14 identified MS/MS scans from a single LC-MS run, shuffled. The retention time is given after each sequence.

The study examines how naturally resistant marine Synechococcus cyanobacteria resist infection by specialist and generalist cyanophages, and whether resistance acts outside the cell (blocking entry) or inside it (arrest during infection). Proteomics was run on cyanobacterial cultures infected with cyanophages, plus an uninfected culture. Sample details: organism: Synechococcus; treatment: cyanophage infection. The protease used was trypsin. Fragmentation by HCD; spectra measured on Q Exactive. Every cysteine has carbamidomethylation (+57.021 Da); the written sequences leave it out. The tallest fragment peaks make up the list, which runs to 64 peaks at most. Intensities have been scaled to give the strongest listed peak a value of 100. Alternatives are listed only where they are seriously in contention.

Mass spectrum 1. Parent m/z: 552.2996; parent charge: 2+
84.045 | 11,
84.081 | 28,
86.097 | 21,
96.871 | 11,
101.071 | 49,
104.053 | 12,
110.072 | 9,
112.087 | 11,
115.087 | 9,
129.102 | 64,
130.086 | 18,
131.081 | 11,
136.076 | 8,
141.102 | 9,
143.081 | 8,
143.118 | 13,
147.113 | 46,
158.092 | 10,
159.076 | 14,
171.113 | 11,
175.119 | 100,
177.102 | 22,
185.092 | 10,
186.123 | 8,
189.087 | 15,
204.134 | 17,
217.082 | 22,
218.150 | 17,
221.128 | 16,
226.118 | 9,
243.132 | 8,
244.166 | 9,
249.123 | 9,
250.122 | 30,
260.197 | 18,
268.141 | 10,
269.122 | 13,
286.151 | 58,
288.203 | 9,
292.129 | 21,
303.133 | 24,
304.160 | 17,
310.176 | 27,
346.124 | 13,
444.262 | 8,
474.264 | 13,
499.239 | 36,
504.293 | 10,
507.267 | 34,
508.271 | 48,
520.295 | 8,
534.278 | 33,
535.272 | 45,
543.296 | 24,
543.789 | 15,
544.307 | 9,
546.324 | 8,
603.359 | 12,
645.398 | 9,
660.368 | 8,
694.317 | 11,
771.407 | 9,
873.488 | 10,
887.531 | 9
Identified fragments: [(147.113, "y1 +K"), (218.150, "y2 +A"), (546.324, "y5 +KAE"), (645.398, "y6 +V"), (444.262, "y8(2+) +EL"), (217.082, "b2 +SE"), (346.124, "b3 +E"), (129.102, "y1-18"), (130.086, "y1-17"), (189.087, "a2"), (543.296, "parent-18(2+)"), (543.789, "parent-17(2+)"), (84.045, "immonium E-18"), (84.081, "immonium K-17"), (86.097, "immonium L/I")]
Matches:
#1 SEELVKAEAK	99%
tR = 54.7 min

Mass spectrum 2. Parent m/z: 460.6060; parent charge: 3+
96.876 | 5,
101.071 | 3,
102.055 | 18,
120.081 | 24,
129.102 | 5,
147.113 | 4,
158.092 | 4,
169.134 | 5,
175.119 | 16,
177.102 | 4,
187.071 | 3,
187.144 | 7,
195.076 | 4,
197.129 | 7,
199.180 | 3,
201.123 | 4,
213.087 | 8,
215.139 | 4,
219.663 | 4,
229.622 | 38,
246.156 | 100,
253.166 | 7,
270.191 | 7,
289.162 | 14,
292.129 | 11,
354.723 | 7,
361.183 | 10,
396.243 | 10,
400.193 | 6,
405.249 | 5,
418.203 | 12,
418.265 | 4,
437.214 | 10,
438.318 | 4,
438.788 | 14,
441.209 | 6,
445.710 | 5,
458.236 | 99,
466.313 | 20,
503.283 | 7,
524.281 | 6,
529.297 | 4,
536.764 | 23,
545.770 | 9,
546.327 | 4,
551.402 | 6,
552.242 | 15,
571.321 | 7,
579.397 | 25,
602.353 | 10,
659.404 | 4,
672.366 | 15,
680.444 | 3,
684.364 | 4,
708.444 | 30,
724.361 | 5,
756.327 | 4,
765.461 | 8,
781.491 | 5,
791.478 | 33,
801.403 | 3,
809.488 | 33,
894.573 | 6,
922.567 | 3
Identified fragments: [(175.119, "y1 +R"), (246.156, "y2 +A"), (361.183, "y3 +D"), (458.236, "y4 +P"), (229.622, "y4(2+)"), (571.321, "y5 +L"), (672.366, "y6 +T"), (801.403, "y7 +E"), (270.191, "b2 +IR"), (466.313, "b4 +PV"), (579.397, "b5 +L"), (708.444, "b6 +E"), (354.723, "b6(2+)"), (809.488, "b7 +T"), (405.249, "b7(2+)"), (922.567, "b8 +L"), (158.092, "y1-17"), (441.209, "y4-17"), (253.166, "b2-17"), (791.478, "b7-18"), (396.243, "b7-18(2+)"), (438.318, "a4"), (551.402, "a5"), (680.444, "a6"), (781.491, "a7"), (894.573, "a8"), (169.134, "int. PV-28"), (187.071, "int. DA"), (187.144, "int. TL-28"), (197.129, "int. PV"), (213.087, "int. PD"), (215.139, "int. TL"), (102.055, "immonium E")]
Matches:
#1 IRPVLETLPDAR	99%
Further peaks fit a co-eluting peptide: KAQLGEGFDFDR/3 at m/z 461.56, with y3 437.214, y4 552.242, b7 684.364, y6 756.327
tR = 123.6 min

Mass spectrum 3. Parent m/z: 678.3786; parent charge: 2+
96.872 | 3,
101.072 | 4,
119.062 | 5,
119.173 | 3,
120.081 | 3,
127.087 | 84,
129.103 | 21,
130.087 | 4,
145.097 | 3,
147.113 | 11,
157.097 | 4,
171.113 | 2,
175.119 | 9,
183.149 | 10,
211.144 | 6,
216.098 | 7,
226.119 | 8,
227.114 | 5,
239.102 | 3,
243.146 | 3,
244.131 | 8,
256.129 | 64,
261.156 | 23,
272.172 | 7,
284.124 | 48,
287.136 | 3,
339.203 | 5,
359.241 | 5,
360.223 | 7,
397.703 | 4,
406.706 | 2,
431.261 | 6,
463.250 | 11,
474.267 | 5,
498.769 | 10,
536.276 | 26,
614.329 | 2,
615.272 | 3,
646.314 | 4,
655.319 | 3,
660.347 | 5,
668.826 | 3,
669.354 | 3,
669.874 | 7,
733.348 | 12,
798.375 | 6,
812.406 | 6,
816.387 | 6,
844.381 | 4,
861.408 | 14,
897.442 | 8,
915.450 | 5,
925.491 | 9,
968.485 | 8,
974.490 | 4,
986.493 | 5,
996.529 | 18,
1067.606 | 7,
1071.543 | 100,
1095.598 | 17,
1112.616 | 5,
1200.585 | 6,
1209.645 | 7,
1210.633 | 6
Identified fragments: [(147.113, "y1 +K"), (261.156, "y2 +N"), (360.223, "y3 +V"), (431.261, "y4 +A"), (1112.616, "y10"), (812.406, "b7"), (406.706, "b7(2+)"), (925.491, "b8 +L"), (463.250, "b8(2+)"), (996.529, "b9 +A"), (498.769, "b9(2+)"), (1095.598, "b10 +V"), (1209.645, "b11 +N"), (129.103, "y1-18"), (130.087, "y1-17"), (243.146, "y2-18"), (244.131, "y2-17"), (227.114, "b2-17"), (397.703, "b7-18(2+)"), (1067.606, "a10")]
Matches:
#1 SRPCPTLLAVNK	99%
tR = 91.5 min

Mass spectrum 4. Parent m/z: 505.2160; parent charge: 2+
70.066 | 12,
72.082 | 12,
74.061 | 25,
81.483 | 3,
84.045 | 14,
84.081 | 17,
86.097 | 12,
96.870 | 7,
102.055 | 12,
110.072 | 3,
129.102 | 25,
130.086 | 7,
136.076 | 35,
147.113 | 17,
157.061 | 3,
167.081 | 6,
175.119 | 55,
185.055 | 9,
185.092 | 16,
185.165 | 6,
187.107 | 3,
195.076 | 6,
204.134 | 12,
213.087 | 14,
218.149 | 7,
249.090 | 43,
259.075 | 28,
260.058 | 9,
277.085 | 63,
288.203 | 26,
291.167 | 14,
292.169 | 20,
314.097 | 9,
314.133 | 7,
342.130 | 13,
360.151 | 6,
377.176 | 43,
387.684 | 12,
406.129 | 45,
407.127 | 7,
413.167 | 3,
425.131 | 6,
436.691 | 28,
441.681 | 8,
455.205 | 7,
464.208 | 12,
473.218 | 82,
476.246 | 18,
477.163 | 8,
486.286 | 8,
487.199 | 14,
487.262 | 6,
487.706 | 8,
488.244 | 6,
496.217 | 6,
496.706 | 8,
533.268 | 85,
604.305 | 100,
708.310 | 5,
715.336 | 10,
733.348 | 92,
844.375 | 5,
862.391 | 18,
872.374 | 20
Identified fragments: [(175.119, "y1 +R"), (377.176, "y3 +SD"), (476.246, "y4 +V"), (533.268, "y5 +G"), (604.305, "y6 +A"), (733.348, "y7 +E"), (862.391, "y8 +E"), (277.085, "b2 +M[Oxidation]E"), (406.129, "b3 +E"), (477.163, "b4 +A"), (360.151, "y3-17"), (715.336, "y7-18"), (844.375, "y8-18"), (213.087, "b2-64"), (259.075, "b2-18"), (342.130, "b3-64"), (413.167, "b4-64"), (249.090, "a2"), (473.218, "parent-64(2+)"), (496.706, "parent-17(2+)"), (187.107, "int. VS"), (72.082, "immonium V"), (84.045, "immonium E-18"), (102.055, "immonium E")]
Matches:
#1 M[Oxidation]EEAGVSDR	99%
tR = 47.5 min

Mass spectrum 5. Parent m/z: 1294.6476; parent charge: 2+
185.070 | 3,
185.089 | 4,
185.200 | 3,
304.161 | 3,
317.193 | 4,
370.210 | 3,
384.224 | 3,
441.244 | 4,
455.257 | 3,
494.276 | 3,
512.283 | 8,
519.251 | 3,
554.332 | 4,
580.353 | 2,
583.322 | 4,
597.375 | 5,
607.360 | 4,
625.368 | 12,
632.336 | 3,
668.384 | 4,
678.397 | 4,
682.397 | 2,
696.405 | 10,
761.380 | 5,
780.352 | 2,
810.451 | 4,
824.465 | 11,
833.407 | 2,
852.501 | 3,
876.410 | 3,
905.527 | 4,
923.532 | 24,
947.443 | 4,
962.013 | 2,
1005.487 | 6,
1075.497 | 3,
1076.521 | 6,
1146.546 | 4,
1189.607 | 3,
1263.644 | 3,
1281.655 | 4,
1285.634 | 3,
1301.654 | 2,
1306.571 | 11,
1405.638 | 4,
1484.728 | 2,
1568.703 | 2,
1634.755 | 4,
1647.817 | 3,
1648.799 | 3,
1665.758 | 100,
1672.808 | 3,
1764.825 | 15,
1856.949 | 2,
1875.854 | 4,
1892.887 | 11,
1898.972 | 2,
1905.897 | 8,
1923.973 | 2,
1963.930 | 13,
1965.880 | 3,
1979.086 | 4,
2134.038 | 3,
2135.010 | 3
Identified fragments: [(317.193, "y3 +AAR"), (519.251, "y5 +SD"), (632.336, "y6 +L"), (761.380, "y7 +E"), (876.410, "y8 +D"), (947.443, "y9 +A"), (1075.497, "y10 +Q"), (1146.546, "y11 +A"), (1306.571, "y12 +C"), (1405.638, "y13 +V"), (1568.703, "y14 +Y"), (1665.758, "y15 +P"), (1764.825, "y16 +V"), (1892.887, "y17 +Q"), (1963.930, "y18 +A"), (2134.038, "y20 +GL"), (384.224, "b5"), (512.283, "b7 +AG"), (625.368, "b8 +L"), (696.405, "b9 +A"), (824.465, "b10 +Q"), (923.532, "b11 +V"), (1875.854, "y17-17"), (494.276, "b7-18"), (607.360, "b8-18"), (678.397, "b9-18"), (905.527, "b11-18"), (597.375, "a8"), (1285.634, "parent-18(2+)"), (370.210, "int. GLAQ")]
Matches:
#1 AALAGAGLAQVPYVCAQADELSDAAR	99%
tR = 185.1 min

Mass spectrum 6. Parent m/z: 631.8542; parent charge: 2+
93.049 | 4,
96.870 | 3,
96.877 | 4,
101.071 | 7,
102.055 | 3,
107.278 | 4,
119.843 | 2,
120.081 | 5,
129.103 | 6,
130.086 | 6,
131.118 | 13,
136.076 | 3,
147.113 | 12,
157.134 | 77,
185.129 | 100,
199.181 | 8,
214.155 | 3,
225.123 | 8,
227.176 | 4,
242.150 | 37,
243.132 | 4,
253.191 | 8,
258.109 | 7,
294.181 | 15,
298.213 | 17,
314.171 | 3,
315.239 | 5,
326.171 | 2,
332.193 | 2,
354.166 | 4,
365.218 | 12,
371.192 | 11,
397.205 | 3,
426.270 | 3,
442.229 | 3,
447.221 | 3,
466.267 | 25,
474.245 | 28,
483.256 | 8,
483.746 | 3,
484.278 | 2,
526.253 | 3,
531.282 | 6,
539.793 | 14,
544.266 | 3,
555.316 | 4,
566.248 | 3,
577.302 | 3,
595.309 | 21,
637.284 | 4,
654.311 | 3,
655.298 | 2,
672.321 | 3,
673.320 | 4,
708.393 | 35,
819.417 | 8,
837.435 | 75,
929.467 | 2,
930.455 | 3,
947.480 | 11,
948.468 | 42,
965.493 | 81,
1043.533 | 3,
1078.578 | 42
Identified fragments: [(147.113, "y1 +K"), (294.181, "y2 +F"), (365.218, "y3 +A"), (466.267, "y4 +T"), (595.309, "y5 +E"), (708.393, "y6 +L"), (837.435, "y7 +E"), (965.493, "y8 +Q"), (483.256, "y8(2+)"), (1078.578, "y9 +I"), (539.793, "y9(2+)"), (185.129, "b2 +AL"), (298.213, "b3 +I"), (426.270, "b4 +Q"), (555.316, "b5 +E"), (129.103, "y1-18"), (130.086, "y1-17"), (577.302, "y5-18"), (819.417, "y7-18"), (947.480, "y8-18"), (948.468, "y8-17"), (474.245, "y8-18(2+)"), (531.282, "y9-17(2+)"), (157.134, "a2"), (199.181, "int. LI-28"), (214.155, "int. IQ-28"), (225.123, "int. EL-18"), (227.176, "int. LI"), (242.150, "int. IQ"), (243.132, "int. EL"), (258.109, "int. QE"), (371.192, "int. IQE"), (484.278, "int. LIQE"), (101.071, "immonium Q"), (102.055, "immonium E"), (120.081, "immonium F")]
Matches:
#1 ALIQELETAFK	99%
tR = 206.9 min

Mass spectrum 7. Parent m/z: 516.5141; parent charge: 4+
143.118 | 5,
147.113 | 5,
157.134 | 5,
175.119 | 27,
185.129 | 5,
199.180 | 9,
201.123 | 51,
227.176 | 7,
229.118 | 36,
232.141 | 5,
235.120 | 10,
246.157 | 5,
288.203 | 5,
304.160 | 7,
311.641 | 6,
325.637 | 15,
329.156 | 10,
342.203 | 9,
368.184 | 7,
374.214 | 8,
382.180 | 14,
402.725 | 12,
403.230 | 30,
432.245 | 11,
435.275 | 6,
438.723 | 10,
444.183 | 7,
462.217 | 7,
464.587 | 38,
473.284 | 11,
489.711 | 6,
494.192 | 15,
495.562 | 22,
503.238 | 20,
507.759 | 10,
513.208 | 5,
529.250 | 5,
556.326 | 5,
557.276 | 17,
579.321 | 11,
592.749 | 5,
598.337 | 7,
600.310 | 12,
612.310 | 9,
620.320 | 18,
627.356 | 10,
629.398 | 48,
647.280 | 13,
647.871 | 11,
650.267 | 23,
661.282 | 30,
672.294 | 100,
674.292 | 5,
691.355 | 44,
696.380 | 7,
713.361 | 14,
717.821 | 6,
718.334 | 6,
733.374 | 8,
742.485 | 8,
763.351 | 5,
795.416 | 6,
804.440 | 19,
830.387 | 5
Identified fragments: [(175.119, "y1 +R"), (304.160, "y2 +E"), (403.230, "y3 +V"), (629.398, "y5 +LL"), (742.485, "y6 +L"), (579.321, "y9(2+) +YDH"), (696.380, "y11(2+) +PH"), (464.587, "y11(3+)"), (612.310, "y15(3+)"), (229.118, "b2 +DL"), (672.294, "b6"), (592.749, "b10(2+)"), (661.282, "b11(2+) +H"), (717.821, "b12(2+) +L"), (201.123, "a2"), (199.180, "int. LL-28"), (227.176, "int. LL"), (235.120, "int. PH"), (329.156, "int. DGR"), (444.183, "int. DGRD"), (513.208, "int. DPHY"), (650.267, "int. PHYDH"), (763.351, "int. PHYDHL")]
Matches:
#1 DLDGRDPHYDHLLLVER	99%
Further peaks fit a co-eluting peptide: DLLAM[Oxidation]VQAR/2 at m/z 516.78, with y2 246.157, b3 342.203, y3 374.214, y4 473.284, y5 620.320, y6 691.355, y7 804.440
tR = 132.6 min

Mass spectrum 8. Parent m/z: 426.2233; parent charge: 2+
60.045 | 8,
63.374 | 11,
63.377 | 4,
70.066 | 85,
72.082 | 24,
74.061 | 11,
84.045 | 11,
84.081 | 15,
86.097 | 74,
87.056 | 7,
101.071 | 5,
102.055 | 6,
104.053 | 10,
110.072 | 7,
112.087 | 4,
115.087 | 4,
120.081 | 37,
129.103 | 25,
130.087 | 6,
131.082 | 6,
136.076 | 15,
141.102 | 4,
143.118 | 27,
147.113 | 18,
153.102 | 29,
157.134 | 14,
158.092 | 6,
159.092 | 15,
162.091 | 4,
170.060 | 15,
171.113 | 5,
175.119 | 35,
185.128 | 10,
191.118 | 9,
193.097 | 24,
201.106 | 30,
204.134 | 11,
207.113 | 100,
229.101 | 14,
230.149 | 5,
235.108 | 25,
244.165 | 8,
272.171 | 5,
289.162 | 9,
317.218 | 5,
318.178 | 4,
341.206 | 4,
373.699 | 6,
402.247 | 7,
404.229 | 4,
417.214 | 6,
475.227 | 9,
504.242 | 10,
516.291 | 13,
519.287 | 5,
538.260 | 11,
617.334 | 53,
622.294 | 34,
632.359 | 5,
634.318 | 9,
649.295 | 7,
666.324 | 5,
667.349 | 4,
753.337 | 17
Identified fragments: [(175.119, "y1 +R"), (289.162, "y2 +N"), (402.247, "y3 +L"), (516.291, "y4 +N"), (617.334, "y5 +T"), (235.108, "b2 +SF"), (158.092, "y1-17"), (373.699, "y6-18(2+)"), (60.045, "a1"), (207.113, "a2"), (417.214, "parent-18(2+)"), (74.061, "immonium T"), (86.097, "immonium L/I"), (87.056, "immonium N"), (112.087, "immonium R-17"), (120.081, "immonium F")]
Matches:
#1 SFTNLNR	98%
tR = 72.5 min

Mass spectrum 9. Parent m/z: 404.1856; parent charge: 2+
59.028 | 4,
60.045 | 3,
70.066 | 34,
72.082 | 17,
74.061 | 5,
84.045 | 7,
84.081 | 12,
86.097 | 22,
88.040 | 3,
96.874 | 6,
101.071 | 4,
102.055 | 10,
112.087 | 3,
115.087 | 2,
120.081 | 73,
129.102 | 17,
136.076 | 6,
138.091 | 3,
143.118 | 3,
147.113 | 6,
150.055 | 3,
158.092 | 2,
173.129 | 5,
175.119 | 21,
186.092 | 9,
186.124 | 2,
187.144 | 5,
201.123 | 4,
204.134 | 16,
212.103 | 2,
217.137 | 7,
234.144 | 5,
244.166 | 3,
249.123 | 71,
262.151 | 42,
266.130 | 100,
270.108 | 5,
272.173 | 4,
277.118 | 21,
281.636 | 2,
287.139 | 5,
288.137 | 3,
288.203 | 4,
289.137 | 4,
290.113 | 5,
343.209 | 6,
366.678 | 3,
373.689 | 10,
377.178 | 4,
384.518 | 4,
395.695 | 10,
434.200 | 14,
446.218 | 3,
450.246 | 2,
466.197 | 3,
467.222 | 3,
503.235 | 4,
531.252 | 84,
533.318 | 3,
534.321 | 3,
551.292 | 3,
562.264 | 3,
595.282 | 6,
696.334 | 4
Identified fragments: [(175.119, "y1 +R"), (262.151, "y2 +S"), (377.178, "y3 +D"), (434.200, "y4 +G"), (531.252, "y5 +P"), (266.130, "y5(2+)"), (277.118, "b2 +FE"), (158.092, "y1-17"), (249.123, "a2"), (270.108, "int. PGD"), (60.045, "immonium S"), (70.066, "immonium P"), (84.045, "immonium E-18"), (88.040, "immonium D"), (102.055, "immonium E"), (112.087, "immonium R-17"), (120.081, "immonium F")]
Matches:
#1 FEPGDSR	98%
tR = 52.5 min

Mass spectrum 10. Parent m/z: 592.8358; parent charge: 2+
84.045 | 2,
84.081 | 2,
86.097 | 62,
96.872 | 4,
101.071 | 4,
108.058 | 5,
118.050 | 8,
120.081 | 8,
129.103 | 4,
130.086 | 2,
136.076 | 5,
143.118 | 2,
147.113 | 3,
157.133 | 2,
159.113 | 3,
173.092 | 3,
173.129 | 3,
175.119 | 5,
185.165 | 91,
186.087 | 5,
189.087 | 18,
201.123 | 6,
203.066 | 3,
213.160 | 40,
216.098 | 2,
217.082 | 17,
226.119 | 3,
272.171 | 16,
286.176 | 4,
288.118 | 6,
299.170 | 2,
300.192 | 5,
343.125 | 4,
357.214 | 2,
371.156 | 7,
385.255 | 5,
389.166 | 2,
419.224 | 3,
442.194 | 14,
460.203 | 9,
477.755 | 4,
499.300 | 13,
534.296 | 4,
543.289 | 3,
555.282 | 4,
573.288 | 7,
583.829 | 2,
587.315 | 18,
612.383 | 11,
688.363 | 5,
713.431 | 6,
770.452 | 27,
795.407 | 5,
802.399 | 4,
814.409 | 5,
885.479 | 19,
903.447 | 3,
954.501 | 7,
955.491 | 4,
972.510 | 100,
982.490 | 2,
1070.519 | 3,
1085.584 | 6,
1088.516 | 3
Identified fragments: [(175.119, "y1 +R"), (272.171, "y2 +P"), (385.255, "y3 +L"), (499.300, "y4 +N"), (612.383, "y5 +I"), (713.431, "y6 +T"), (770.452, "y7 +G"), (885.479, "y8 +D"), (972.510, "y9 +S"), (213.160, "b2 +VL"), (300.192, "b3 +S"), (573.288, "b6 +DGT"), (954.501, "y9-18"), (955.491, "y9-17"), (477.755, "y9-18(2+)"), (534.296, "y10-18(2+)"), (555.282, "b6-18"), (185.165, "a2"), (583.829, "parent-18(2+)"), (173.129, "int. LS-28"), (201.123, "int. LS"), (203.066, "int. SD"), (86.097, "immonium L/I")]
Matches:
#1 VLSDGTINLPR	99%
tR = 128.0 min

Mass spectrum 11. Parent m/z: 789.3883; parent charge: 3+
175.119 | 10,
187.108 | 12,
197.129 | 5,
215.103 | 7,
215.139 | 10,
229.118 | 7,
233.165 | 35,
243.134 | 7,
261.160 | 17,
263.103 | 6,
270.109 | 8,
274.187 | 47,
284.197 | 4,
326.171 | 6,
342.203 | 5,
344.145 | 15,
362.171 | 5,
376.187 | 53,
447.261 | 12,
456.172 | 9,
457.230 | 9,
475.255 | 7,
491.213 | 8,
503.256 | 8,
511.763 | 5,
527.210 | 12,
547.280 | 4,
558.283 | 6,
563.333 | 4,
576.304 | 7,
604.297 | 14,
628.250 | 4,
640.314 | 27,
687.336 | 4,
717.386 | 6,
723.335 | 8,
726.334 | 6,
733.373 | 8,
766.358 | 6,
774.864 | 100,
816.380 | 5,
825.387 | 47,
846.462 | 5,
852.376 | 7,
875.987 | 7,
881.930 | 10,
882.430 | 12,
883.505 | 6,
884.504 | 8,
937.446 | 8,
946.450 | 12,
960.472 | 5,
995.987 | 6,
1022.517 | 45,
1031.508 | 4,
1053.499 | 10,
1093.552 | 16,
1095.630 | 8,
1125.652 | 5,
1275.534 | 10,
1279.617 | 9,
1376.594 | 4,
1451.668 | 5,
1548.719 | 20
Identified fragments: [(175.119, "y1 +R"), (274.187, "y2 +V"), (503.256, "y4 +ND"), (640.314, "y5 +H"), (1022.517, "y8 +PVW"), (511.763, "y8(2+)"), (1093.552, "y9 +A"), (547.280, "y9(2+)"), (1279.617, "y11 +GE"), (1451.668, "y13 +GD"), (726.334, "y13(2+)"), (1548.719, "y14 +P"), (774.864, "y14(2+)"), (825.387, "y15(2+) +T"), (881.930, "y16(2+) +I"), (946.450, "y17(2+) +E"), (995.987, "y18(2+) +V"), (1053.499, "y19(2+) +D"), (261.160, "b2 +LF"), (376.187, "b3 +D"), (475.255, "b4 +V"), (604.297, "b5 +E"), (717.386, "b6 +I"), (816.380, "y15-18(2+)"), (937.446, "y17-18(2+)"), (233.165, "a2"), (447.261, "a4"), (576.304, "a5"), (187.108, "int. DV-28"), (197.129, "int. PV"), (215.103, "int. DV"), (215.139, "int. IT"), (229.118, "int. VE"), (243.134, "int. EI"), (263.103, "int. FD"), (270.109, "int. PGD"), (342.203, "int. VEI"), (344.145, "int. DVE"), (362.171, "int. FDV"), (456.172, "int. PGDGE"), (457.230, "int. DVEI"), (491.213, "int. FDVE"), (527.210, "int. PGDGEA"), (882.430, "y16(2+) iso1")]
Matches:
#1 LFDVEITPGDGEAPVWHNDVR	99%
tR = 176.5 min

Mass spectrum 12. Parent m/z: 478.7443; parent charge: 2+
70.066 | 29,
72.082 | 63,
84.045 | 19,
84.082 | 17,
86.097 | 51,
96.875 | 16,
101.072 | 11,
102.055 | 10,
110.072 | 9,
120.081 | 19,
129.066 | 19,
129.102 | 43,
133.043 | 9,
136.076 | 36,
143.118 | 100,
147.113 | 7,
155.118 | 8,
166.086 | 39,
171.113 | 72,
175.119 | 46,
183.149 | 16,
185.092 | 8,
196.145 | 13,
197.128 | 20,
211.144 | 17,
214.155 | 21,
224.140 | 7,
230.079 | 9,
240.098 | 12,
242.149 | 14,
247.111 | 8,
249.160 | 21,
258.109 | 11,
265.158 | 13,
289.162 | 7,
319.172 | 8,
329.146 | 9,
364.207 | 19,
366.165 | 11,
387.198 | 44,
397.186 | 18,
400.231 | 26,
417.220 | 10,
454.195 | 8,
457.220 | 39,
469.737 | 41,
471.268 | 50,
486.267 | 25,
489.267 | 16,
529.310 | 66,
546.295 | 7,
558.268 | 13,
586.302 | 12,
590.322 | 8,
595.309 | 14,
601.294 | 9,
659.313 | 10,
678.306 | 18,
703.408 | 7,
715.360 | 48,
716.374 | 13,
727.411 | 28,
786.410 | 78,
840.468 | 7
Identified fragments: [(175.119, "y1 +R"), (387.198, "y3 +PD"), (486.267, "y4 +V"), (601.294, "y5 +D"), (242.149, "b2 +QI"), (224.140, "b2-18"), (454.195, "b4-17"), (101.072, "a1"), (214.155, "a2"), (469.737, "parent-18(2+)"), (329.146, "int. NDV"), (70.066, "immonium P"), (72.082, "immonium V"), (84.045, "immonium Q-17"), (86.097, "immonium L/I")]
Matches:
#1 QINDVPDR	98%
tR = 61.1 min

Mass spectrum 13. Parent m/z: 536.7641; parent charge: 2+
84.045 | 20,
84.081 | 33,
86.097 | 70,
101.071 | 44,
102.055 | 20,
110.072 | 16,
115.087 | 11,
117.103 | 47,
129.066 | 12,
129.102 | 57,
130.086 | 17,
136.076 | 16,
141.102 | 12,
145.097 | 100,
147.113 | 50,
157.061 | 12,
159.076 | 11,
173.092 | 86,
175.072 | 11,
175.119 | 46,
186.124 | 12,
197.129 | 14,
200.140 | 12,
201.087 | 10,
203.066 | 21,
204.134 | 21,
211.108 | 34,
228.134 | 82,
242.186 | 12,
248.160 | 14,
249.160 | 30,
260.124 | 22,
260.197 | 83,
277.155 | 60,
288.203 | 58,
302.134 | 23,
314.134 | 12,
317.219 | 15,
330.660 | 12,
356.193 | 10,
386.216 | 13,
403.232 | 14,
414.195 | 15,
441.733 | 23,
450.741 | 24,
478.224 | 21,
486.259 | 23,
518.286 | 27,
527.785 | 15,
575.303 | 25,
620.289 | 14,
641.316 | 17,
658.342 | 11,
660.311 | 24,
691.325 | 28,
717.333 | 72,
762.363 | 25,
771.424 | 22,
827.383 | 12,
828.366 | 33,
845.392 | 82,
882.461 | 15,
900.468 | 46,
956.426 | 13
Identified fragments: [(175.119, "y1 +R"), (288.203, "y2 +L"), (403.232, "y3 +D"), (660.311, "y5 +PC"), (330.660, "y5(2+)"), (717.333, "y6 +G"), (845.392, "y7 +Q"), (228.134, "b2 +VQ"), (356.193, "b3 +Q"), (827.383, "y7-18"), (828.366, "y7-17"), (414.195, "y7-18(2+)"), (956.426, "y8-17"), (478.224, "y8-18(2+)"), (211.108, "b2-17"), (200.140, "a2"), (84.045, "immonium Q-17"), (86.097, "immonium L/I"), (101.071, "immonium Q")]
Matches:
#1 VQQGPCDLR	99%
tR = 63.8 min

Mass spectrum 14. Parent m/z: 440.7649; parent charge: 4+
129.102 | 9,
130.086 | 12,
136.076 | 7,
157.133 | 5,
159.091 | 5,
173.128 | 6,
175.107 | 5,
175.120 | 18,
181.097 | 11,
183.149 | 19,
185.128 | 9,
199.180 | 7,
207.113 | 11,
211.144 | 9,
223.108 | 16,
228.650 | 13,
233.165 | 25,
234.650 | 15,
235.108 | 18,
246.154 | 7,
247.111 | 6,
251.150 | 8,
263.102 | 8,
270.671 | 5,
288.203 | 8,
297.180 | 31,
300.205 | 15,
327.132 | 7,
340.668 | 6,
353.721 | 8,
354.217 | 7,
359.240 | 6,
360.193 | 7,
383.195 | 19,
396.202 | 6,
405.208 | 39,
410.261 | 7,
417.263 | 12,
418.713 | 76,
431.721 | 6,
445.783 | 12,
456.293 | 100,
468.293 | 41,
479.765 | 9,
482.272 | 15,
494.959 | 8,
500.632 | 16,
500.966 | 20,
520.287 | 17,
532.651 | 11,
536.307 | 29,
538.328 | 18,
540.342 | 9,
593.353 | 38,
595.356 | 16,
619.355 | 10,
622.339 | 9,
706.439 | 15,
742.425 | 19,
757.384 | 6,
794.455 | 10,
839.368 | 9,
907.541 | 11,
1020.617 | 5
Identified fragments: [(175.120, "y1 +R"), (246.154, "y2 +A"), (359.240, "y3 +L"), (456.293, "y4 +P"), (228.650, "y4(2+)"), (593.353, "y5 +H"), (297.180, "y5(2+)"), (706.439, "y6 +I"), (353.721, "y6(2+)"), (410.261, "y7(2+) +L"), (445.783, "y8(2+) +A"), (500.632, "y13(3+)"), (538.328, "y14(3+) +L"), (417.263, "b3 +FLR"), (742.425, "b6 +PLD"), (233.165, "a2"), (482.272, "int. RPLD"), (500.966, "y13(3+) iso1")]
Matches:
#1 FLRPLDQALIHPLAR	99%
tR = 155.7 min